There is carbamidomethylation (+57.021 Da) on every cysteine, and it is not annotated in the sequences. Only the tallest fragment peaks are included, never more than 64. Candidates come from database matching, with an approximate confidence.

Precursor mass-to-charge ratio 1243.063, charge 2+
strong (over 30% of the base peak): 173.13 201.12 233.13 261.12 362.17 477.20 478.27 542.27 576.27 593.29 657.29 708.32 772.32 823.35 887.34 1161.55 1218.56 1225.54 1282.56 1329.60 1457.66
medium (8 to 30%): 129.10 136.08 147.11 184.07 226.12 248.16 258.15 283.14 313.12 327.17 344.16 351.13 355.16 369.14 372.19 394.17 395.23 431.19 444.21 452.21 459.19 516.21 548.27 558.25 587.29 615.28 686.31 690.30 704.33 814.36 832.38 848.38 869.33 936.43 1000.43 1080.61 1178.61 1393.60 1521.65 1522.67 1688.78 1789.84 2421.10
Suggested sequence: TVGNPYTDVQQGPQIDN(+0.98)DM(+15.99)FTK
Confidence in the match: very strong
Close rivals: none found
Modified residues: deamidation on N17 and oxidation on M19
Formula: C106H161N27O40S
Theoretical neutral mass: 2484.1115 Da
Backbone bonds with an ion: 14 of 21
Stretches of unproven order: T1-V2, P5-D8, V9-Q11, P13-Q14
Fragment matches:
147.11 y1 +K
248.16 y2 +T
395.23 y3 +F
542.27 y4 +M(+15.99)
657.29 y5 +D
772.32 y6 +N(+0.98)
887.34 y7 +D
1000.43 y8 +I
1225.54 y10 +PQ
1282.56 y11 +G
201.12 b2 +TV
258.15 b3 +G
372.19 b4 +N
848.38 b8
129.10 y1-H2O
478.27 y4-CH4SO
593.29 y5-CH4SO
708.32 y6-CH4SO
823.35 y7-CH4SO
869.33 y7-H2O
936.43 y8-CH4SO
1161.55 y10-CH4SO
1218.56 y11-CH4SO
1393.60 y12-NH3
1521.65 y13-NH3
1688.78 y15-CH4SO
355.16 b4-NH3
452.21 b5-NH3
615.28 b6-NH3
173.13 a2
226.12 int. PQ
233.13 int. PY-CO
261.12 int. PY
283.14 int. QGP
344.16 int. PYT-H2O
362.17 int. PYT
444.21 int. TDVQ
477.20 int. PYTD
576.27 int. PYTDV
704.33 int. PYTDVQ
136.08 imm. Y

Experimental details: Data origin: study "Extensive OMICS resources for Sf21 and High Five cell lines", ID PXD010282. Species listed for the study: Spodoptera frugiperda and Trichoplusia ni. Sample details: strain: Sf21; material: cells; extract: tryptic peptides, high pH reversed-phase prefractionated; method: MaxQuant Andromeda peak list, HCD FTMS. Proteolysis: trypsin. Where isotope peaks gave a fragment's charge, it was converted to its singly charged m/z.